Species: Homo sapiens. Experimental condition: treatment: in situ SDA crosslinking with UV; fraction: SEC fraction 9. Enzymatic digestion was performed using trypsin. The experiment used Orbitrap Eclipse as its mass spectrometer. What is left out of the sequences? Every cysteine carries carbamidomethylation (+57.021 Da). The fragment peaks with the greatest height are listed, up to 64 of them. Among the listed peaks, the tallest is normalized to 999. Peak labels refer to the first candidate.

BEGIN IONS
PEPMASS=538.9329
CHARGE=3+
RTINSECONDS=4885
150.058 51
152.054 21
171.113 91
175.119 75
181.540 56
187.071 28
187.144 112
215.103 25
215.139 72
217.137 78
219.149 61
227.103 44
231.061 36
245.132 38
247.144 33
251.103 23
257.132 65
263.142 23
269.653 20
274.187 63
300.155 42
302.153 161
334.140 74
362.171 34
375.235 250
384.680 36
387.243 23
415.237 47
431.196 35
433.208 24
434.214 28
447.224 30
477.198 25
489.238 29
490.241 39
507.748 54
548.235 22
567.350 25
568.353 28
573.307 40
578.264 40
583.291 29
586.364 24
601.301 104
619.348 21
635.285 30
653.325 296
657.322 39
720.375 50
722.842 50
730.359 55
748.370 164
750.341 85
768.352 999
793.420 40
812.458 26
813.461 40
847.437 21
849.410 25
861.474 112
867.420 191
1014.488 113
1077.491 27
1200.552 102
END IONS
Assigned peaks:
y6	768.352
y5	653.325
y3	375.235
y7	867.420
b7	748.370
b3	302.153
y8	1014.488
b6	601.301
y10	1200.552
b2	171.113
y6-H2O	750.341
int(LM-CO)	217.137
y1	175.119
int(GEF)	334.140
y2	274.187
int(FV-CO)	219.149
b7-H2O	730.359
y8 2+	507.748
y12 2+	722.842
a7	720.375
b4	415.237
int(LGE)	300.155
a6	573.307
y11 2+	657.322
int(LM)	245.132
int(DD)	231.061
y6 2+	384.680
int(MLGE)	431.196
int(FVD)	362.171
int(FV)	247.144
int(LGEF)	447.224
b6-H2O	583.291
int(GE)	187.071
y7 2+	434.214
b10	1077.491
y7-H2O	849.410
int(FVDD)	477.198
int(VD)	215.103
int(GEFV)	433.208
a4	387.243
b8	847.437
y4 2+	269.653
Match: GLMLGEFVDDYTVR (prob. 0.99)
Modified residues: none
Elemental formula: C72H111N17O23S
Theoretical neutral mass: 1613.7759 Da
Intensity explained: 80%
Bonds covered: 11 of 13
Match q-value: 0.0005
Source protein: 26S proteasome non-ATPase regulatory subunit 14 (PSMD14, O00487)
Position in protein: 55-68
Taxon: Homo sapiens
Observed mass: 1613.777 Da